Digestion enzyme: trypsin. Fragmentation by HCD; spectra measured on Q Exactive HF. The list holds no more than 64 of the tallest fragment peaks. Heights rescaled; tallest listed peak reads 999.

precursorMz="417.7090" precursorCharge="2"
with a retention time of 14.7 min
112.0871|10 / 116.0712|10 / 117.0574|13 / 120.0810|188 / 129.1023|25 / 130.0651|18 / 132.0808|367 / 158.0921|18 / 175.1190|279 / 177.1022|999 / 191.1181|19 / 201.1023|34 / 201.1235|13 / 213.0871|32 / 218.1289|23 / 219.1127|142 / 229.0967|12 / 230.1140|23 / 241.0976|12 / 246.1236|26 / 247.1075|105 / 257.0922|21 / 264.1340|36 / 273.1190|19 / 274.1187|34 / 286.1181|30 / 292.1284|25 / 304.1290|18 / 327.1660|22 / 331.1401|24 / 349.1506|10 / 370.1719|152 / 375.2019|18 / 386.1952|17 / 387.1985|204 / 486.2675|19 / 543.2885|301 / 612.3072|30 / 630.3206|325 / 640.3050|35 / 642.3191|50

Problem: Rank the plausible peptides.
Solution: (+57.02)-FSGVPDR (prob. 85%)

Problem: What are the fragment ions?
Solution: 175.12 y(1)+ +R; 387.20 y(3)+ +PD; 486.27 y(4)+ +V; 543.29 y(5)+ +G; 630.32 y(6)+ +S; 292.13 b(2)+ +(+57.02)-FS; 349.15 b(3)+ +G; 158.09 y(1)-NH3+; 273.12 y(2)-NH3+; 370.17 y(3)-NH3+; 612.31 y(6)-H2O+; 274.12 b(2)-H2O+; 331.14 b(3)-H2O+; 177.10 a(1)+; 264.13 a(2)+; 213.09 int PD; 112.09 imm. R-NH3; 120.08 imm. F

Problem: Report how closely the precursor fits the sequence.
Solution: Error +0.3 ppm vs. calculated m/z 417.7089.

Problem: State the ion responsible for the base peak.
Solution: The peak at m/z 177.1022 is assigned to a(1)+, which represents the first residue (F), charge 1+, minus CO.